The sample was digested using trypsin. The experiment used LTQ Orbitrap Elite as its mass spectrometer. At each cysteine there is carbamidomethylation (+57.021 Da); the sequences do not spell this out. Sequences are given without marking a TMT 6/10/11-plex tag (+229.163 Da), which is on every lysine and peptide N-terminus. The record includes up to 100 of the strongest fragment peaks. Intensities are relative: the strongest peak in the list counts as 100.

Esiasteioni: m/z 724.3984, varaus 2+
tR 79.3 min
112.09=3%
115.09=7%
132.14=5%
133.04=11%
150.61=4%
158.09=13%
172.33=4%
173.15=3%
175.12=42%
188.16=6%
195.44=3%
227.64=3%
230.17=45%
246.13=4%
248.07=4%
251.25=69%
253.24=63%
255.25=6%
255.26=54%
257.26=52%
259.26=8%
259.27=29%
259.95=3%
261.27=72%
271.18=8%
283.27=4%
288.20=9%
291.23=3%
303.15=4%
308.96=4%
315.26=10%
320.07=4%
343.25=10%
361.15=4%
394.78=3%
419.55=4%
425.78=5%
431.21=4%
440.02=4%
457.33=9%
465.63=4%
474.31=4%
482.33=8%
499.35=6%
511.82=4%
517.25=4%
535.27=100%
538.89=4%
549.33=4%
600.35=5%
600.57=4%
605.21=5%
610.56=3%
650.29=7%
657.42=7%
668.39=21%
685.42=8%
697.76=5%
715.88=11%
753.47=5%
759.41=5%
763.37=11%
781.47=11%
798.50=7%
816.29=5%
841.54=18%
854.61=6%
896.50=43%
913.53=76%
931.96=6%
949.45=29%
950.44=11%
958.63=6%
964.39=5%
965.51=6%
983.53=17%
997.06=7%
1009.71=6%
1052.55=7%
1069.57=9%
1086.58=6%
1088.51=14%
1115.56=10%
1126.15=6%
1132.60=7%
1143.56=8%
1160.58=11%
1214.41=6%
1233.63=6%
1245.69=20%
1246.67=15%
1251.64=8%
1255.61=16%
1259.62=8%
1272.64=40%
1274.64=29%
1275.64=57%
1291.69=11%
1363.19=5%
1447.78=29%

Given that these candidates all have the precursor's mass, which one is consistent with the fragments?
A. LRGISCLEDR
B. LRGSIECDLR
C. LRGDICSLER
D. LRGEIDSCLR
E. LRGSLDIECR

D (LRGEIDSCLR).

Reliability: 99%
Annotation:
112.09 → immonium R-NH3
133.04 → immonium C(cam)
158.09 → y1-NH3
175.12 → y1
230.17 → tag ion
271.18 → y2-NH3
288.20 → y2
315.26 → a1
343.25 → b1
361.15 → int(SCL)
431.21 → y3-NH3
482.33 → b2-NH3
499.35 → b2
517.25 → y4-H2O
535.27 → y4
650.29 → y5
657.42 → a4
668.39 → b4-NH3
685.42 → b4
715.88 → parent-NH3^2
763.37 → y6
781.47 → b5-NH3
798.50 → b5
896.50 → b6-NH3
913.53 → b6
949.45 → y8
983.53 → b7-NH3
1088.51 → y9-NH3
1132.60 → a8
1143.56 → b8-NH3
1160.58 → b8
1447.78 → parent